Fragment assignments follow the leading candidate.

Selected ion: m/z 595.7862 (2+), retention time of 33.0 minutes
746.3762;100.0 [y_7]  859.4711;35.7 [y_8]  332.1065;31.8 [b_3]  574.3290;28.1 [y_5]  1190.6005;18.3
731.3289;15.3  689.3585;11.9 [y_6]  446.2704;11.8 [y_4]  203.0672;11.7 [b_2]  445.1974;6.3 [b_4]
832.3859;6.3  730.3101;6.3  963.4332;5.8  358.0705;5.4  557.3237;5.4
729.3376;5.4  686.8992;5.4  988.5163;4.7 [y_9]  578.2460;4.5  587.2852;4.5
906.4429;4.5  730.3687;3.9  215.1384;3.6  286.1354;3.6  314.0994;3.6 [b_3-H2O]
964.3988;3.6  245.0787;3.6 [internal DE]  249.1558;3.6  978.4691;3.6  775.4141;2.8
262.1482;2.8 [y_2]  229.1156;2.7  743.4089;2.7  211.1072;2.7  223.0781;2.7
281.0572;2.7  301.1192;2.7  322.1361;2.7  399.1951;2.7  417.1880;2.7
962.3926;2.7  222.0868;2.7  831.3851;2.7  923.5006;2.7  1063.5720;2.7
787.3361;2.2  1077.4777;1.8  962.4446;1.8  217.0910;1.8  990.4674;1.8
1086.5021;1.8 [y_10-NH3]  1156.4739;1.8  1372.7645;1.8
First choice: SDEIGDQALSR (99%)
Elemental formula: C47H79N15O21
Calculated mass: 1189.5575 Da
Share of listed intensity explained: 61%
Measured neutral mass: 1189.558 Da

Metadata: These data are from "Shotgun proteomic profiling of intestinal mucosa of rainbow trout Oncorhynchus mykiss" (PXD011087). Source species: Oncorhynchus mykiss. Recorded for this sample: material: posterior intestinal mucosa; treatment: Yersinia ruckeri biotype 2 (A7959-11) bath exposure; time: 3 days post exposure; extract: FASP tryptic digest. Enzyme: trypsin. The data come from TripleTOF 5600.